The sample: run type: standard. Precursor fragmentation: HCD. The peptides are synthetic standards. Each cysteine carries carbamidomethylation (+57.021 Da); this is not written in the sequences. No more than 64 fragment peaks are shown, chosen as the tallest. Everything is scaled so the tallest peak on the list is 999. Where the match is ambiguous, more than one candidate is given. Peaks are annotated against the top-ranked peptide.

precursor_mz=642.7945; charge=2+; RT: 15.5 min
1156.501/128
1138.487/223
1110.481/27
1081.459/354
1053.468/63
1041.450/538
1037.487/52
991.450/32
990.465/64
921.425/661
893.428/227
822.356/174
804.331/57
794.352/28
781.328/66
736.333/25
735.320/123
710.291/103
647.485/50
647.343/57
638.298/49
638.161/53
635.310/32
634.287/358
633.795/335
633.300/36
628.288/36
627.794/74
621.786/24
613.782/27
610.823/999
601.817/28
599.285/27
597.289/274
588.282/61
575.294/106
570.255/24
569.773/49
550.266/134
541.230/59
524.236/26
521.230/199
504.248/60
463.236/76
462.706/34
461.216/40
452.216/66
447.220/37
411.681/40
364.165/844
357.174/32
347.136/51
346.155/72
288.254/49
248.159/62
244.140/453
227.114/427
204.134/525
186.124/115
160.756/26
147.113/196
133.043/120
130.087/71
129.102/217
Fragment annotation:
ion	m/z
y1 +K	147.11
y2 +G	204.13
y3 +C	364.17
y4 +V	463.24
y5 +S	550.27
y6 +C	710.29
y7 +A	781.33
y9 +PY	1041.45
y9++	521.23
y10++ +R	599.29
b2 +SR	244.14
b5 +PYA	575.29
b6 +C	735.32
b7 +S	822.36
b7++	411.68
b8 +V	921.43
b8++	461.22
b9 +C	1081.46
b9++	541.23
b10 +G	1138.49
y1-H2O	129.10
y1-NH3	130.09
y2-H2O	186.12
y3-H2O	346.16
y3-NH3	347.14
b2-NH3	227.11
b8-H2O++	452.22
a8	893.43
a10	1110.48
precursor-H2O++	633.80
precursor-NH3++	634.29
immonium C(cam)	133.04
Assignment: SRPYACSVCGK (prob. 99%)
Modifications: only the fixed ones; Share of listed intensity explained: 73%; Backbone bonds with an ion: 9 of 10; Measured neutral mass: 1283.574 Da